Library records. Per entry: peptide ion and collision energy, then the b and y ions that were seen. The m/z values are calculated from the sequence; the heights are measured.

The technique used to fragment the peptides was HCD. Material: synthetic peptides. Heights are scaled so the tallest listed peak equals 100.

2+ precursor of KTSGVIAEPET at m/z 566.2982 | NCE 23
[120.066,20] (y1)
[230.150,1] (b2)
[249.108,3] (y2)
[346.161,100] (y3)
[393.721,3] (b8++)
[442.248,7] (b9++)
[473.272,20] (b5)
[475.203,7] (y4)
[506.769,8] (b10++)
[546.241,4] (y5)
[586.356,19] (b6)
[657.393,13] (b7)
[659.325,8] (y6)
[786.436,82] (b8)
[883.488,2] (b9)
[1012.531,18] (b10)

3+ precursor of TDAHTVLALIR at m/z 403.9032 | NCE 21
[175.119,7] (y1)
[201.147,7] (y3++)
[217.082,12] (b2)
[236.666,8] (y4++)
[263.616,6] (b5++)
[288.203,29] (y2)
[293.208,9] (y5++)
[313.151,11] (b6++)
[369.693,7] (b7++)
[401.287,57] (y3)
[405.211,3] (b8++)
[425.178,7] (b4)
[461.795,10] (y8++)
[472.324,100] (y4)
[497.314,30] (y9++)
[526.226,12] (b5)
[554.827,56] (y10++)
[585.408,52] (y5)
[625.294,35] (b6)
[684.477,7] (y6)
[738.378,14] (b7)
[785.524,12] (y7)
[809.415,9] (b8)

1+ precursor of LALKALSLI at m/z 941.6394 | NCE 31
[185.128,29] (b2)
[245.186,3] (y2)
[298.213,23] (b3)
[426.307,38] (b4)
[497.345,100] (b5)
[610.429,82] (b6)
[644.434,20] (y6)
[697.461,50] (b7)
[757.518,9] (y7)
[810.545,52] (b8)

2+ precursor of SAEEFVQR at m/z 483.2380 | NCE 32
[159.076,74] (b2)
[175.119,36] (y1)
[275.161,6] (y4++)
[288.119,17] (b3)
[303.178,46] (y2)
[402.246,47] (y3)
[417.162,6] (b4)
[549.314,92] (y4)
[678.357,92] (y5)
[807.400,100] (y6)
[878.437,7] (y7)

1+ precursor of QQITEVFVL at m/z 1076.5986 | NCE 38
[257.124,100] (b2)
[370.208,24] (b3)
[471.256,5] (b4)
[600.299,4] (b5)
[699.367,3] (b6)

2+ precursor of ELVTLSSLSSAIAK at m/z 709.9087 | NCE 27
[147.113,4] (y1)
[218.150,12] (y2)
[243.134,74] (b2)
[331.234,5] (y3)
[342.202,21] (b3)
[402.271,4] (y4)
[443.250,15] (b4)
[488.787,2] (y10++)
[489.303,9] (y5)
[539.311,5] (y11++)
[556.334,7] (b5)
[576.335,23] (y6)
[588.845,4] (y12++)
[643.366,3] (b6)
[689.419,14] (y7)
[776.451,33] (y8)
[863.483,100] (y9)
[976.567,34] (y10)
[1077.615,63] (y11)
[1176.683,18] (y12)

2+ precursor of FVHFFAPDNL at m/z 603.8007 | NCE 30
[132.102,8] (y1)
[246.145,10] (y2)
[375.192,2] (b6++)
[384.203,31] (b3)
[423.719,3] (b7++)
[458.225,16] (y4)
[481.232,6] (b8++)
[529.262,3] (y5)
[531.271,27] (b4)
[678.340,33] (b5)
[749.377,100] (b6)
[846.430,2] (b7)
[960.457,1] (y8)
[961.457,31] (b8)
[1075.500,7] (b9)

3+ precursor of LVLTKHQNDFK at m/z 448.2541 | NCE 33
[147.113,38] (y1)
[213.160,42] (b2)
[294.181,100] (y2)
[394.688,16] (y6++)
[409.208,4] (y3)
[458.735,21] (y7++)
[509.259,38] (y8++)
[523.251,14] (y4)
[525.291,2] (b9++)
[565.801,69] (y9++)
[615.336,21] (y10++)
[651.310,18] (y5)
[788.369,54] (y6)
[916.464,12] (y7)
[1017.511,9] (y8)